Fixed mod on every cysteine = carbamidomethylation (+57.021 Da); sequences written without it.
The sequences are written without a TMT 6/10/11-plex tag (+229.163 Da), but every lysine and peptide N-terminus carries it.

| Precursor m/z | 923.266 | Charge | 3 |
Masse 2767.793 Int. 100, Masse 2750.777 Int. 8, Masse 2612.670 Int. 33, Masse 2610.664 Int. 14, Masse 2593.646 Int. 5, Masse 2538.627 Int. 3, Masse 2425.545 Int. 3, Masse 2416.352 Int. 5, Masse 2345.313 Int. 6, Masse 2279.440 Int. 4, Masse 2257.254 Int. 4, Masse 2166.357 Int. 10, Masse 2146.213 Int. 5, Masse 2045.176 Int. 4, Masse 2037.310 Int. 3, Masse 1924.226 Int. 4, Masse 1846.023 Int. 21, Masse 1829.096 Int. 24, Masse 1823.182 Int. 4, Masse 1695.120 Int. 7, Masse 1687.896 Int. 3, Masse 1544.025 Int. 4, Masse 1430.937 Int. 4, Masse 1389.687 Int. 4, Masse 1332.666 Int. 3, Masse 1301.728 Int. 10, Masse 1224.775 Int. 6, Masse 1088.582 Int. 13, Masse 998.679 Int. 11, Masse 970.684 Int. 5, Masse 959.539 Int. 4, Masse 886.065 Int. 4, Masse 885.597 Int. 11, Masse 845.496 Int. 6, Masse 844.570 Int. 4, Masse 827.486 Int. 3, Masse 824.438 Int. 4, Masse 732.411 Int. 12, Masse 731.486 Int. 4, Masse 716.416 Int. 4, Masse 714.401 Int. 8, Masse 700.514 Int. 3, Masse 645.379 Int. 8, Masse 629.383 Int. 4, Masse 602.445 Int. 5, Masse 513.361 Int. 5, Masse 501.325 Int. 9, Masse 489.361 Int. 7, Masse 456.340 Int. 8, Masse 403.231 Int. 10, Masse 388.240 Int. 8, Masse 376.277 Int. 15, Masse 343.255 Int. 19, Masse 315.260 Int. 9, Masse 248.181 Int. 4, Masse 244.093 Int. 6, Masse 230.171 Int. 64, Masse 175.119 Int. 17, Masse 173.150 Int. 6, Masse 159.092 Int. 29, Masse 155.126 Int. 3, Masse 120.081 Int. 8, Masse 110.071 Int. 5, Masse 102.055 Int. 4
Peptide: LKGQIPEIKQTLEILK
Reliability: high
Chemical formula: C117[13C]16H231N25[15N]4O32; Share of listed intensity explained: 48%; Bonds covered: 13 of 15; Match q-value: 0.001; Protein: Prefoldin subunit 3 (VBP1, P61758); Residues the ladder does not order: G3-Q4, P6-E7
Peak identities: 102.055: E immonium; 230.171: cleaved tag; 315.260: a1; 343.255: b1; 376.277: y1; 489.361: y2; 602.445: y3; 700.514: b2; 731.486: y4; 844.570: y5; 885.597: b4; 970.684: a5; 998.679: b5; 1224.775: b7; 1430.937: y8; 1544.025: y9; 1695.120: b9; 1823.182: b10; 1924.226: b11; 2037.310: b12; 2166.357: b13; 2279.440: b14; 2425.545: y15; 2767.793: prec

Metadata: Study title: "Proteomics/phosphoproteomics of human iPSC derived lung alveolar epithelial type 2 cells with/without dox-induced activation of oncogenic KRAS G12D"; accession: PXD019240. In terms of species, the sample is from Homo sapiens. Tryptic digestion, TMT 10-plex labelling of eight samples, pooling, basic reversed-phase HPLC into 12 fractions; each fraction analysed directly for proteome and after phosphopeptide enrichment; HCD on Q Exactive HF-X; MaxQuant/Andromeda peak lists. Sample details: strain: iPSC line with NKX2-1 GFP and SFTPC tdTomato reporters; material: iPSC-derived alveolar epithelial type 2 cells; genotype: doxycycline-inducible KRAS G12D in AAVS1; extract: whole proteome; tmt mix: doxycycline vs vehicle. Digestion: trypsin. Data were collected on Q Exactive HF-X. These are deconvoluted peaks, so an ion of higher charge, the precursor included, can appear at its 1+ m/z.